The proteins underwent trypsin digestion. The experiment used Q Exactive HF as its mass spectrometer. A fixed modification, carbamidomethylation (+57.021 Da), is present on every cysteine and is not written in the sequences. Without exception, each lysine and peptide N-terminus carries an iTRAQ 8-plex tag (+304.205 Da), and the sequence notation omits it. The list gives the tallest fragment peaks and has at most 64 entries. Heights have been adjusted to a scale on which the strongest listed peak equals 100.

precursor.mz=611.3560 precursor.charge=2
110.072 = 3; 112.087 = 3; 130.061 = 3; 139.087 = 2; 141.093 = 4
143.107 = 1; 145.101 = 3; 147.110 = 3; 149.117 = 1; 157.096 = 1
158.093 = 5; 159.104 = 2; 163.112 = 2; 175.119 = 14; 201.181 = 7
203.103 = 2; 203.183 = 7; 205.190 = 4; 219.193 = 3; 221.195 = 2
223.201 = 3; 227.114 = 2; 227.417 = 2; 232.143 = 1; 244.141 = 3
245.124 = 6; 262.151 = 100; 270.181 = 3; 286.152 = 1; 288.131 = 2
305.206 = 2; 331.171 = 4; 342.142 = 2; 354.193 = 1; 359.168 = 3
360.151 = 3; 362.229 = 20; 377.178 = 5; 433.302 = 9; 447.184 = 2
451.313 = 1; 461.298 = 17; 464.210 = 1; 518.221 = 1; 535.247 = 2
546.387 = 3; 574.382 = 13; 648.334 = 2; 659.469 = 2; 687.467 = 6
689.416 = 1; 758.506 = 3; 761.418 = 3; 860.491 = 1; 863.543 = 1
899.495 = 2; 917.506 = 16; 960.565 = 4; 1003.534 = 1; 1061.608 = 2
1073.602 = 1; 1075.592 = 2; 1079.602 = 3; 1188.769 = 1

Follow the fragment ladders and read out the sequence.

At charge 2+, a precursor m/z of 611.3560 gives a neutral mass of 1220.697 Da.

y series, C-terminal residue first, counted from water plus a proton (19.018):
y1 175.119: +156.101 = R
y2 262.151: +87.032 = S
y3 377.178: +115.027 = possibly D
y4 464.210: +87.032 = S
y5 535.247: +71.037 = A
y6 648.334: +113.087 = L/I
y7 761.418: +113.084 = L/I
y8 860.491: +99.073 = V
Beyond the last y ion, up to the whole peptide (MH+): 361.21 = G with the terminal +304.21

b series, N-terminal residue first, counted from a proton (1.007):
b1 362.229: +361.222 = G with the terminal +304.21
b2 461.298: +99.069 = V
b3 574.382: +113.084 = L/I
b4 687.467: +113.085 = L/I
b5 758.506: +71.039 = A
b7 960.565: +202.059 = a gap that could be A + M, or D + S
From the last b ion to the whole peptide (MH+, less water): 243.13 = a gap that could be R + S

Reading, N- to C-terminus: GVLLAS<gap 115.027>SR (unresolved stretches are given as masses). Any L could be I.

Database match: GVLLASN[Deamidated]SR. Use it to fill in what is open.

Gap 115.027 -> N[Deamidated] (115.027)
The peptide's calculated mass is 1220.703 Da.

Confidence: 99%
Peak identities: 262.151 y2, 362.229 b1, 461.298 b2, 175.119 y1, 574.382 b3, 433.302 a2, 245.124 y2-NH3, 687.467 b4, 158.093 y1-NH3, 377.178 y3, 960.565 b7, 758.506 b5, 360.151 y3-NH3, 244.141 y2-H2O, 761.418 y7, 112.087 imm R-NH3, 359.168 y3-H2O, 546.387 a3, 648.334 y6, 447.184 y4-NH3, 535.247 y5, 518.221 y5-NH3, 860.491 y8, 464.210 y4